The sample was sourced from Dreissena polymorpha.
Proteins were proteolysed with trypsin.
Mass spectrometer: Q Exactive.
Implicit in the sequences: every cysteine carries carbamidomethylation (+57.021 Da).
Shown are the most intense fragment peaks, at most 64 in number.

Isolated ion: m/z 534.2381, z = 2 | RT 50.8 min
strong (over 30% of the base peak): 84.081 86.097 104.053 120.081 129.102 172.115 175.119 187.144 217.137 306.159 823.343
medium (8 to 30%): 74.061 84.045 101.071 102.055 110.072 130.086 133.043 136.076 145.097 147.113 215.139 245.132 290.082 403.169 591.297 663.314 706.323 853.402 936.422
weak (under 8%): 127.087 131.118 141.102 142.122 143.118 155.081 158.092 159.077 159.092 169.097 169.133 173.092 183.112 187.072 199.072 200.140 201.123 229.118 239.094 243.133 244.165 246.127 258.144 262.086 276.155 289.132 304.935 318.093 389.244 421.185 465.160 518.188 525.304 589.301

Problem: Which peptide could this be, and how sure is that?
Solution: {"MLCELDMR": "99%"}

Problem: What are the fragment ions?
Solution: 175.119 is y1; 306.159 is y2; 421.185 is y3; 663.314 is y5; 823.343 is y6; 936.422 is y7; 245.132 is b2; 158.092 is y1-NH3; 289.132 is y2-NH3; 217.137 is a2; 201.123 is int(LD-CO); 215.139 is int(EL-CO); 229.118 is int(LD); 243.133 is int(EL); 262.086 is int(CE-CO); 290.082 is int(CE); 518.188 is int(CELD); 84.045 is immonium E-H2O; 86.097 is immonium L/I; 102.055 is immonium E; 104.053 is immonium M; 133.043 is immonium C(cam)

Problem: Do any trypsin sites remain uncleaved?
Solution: The peptide contains none.

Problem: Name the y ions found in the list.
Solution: y1, y2, y3, y5, y6 and y7.